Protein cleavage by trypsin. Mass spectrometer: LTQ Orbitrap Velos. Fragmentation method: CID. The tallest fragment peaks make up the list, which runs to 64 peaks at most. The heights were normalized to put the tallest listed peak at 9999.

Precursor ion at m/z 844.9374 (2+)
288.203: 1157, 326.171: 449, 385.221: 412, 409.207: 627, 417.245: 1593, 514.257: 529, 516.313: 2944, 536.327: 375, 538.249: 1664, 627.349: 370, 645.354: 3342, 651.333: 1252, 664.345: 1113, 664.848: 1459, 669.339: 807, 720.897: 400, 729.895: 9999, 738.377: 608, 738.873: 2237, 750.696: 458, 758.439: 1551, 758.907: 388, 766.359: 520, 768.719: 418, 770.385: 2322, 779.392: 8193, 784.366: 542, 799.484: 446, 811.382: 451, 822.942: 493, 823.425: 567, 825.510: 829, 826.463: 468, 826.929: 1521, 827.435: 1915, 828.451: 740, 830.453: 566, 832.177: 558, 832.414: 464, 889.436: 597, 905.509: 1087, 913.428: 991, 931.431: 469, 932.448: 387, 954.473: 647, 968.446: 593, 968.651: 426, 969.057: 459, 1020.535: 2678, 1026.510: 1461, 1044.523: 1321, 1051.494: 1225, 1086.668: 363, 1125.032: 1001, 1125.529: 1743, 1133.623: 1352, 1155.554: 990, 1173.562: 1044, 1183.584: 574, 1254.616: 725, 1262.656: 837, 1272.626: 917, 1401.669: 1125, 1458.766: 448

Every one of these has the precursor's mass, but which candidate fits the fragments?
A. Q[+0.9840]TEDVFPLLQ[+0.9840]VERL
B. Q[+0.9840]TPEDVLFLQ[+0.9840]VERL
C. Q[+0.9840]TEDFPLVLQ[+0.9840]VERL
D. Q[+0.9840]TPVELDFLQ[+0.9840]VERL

D fits best.

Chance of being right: 0.99
Ions assigned: 729.895 -> y12²⁺, 779.392 -> b13²⁺, 645.354 -> y5, 516.313 -> y4, 1020.535 -> y8, 770.385 -> b13-H2O²⁺, 538.249 -> b5-H2O, 417.245 -> y3, 758.439 -> y6, 1026.510 -> b9-H2O, 1133.623 -> y9, 1044.523 -> b9, 651.333 -> b6-H2O, 288.203 -> y2, 1401.669 -> b12, 905.509 -> y7, 1173.562 -> b10, 913.428 -> b8-H2O, 1155.554 -> b10-H2O, 1272.626 -> b11, 1262.656 -> y10, 669.339 -> b6, 1254.616 -> b11-H2O, 409.207 -> b4-H2O, 784.366 -> b7, 514.257 -> Q[+0.9840]VER internal, 766.359 -> b7-H2O, 931.431 -> b8, 326.171 -> PVE internal, 1458.766 -> y12, 385.221 -> VER internal, 627.349 -> y5-H2O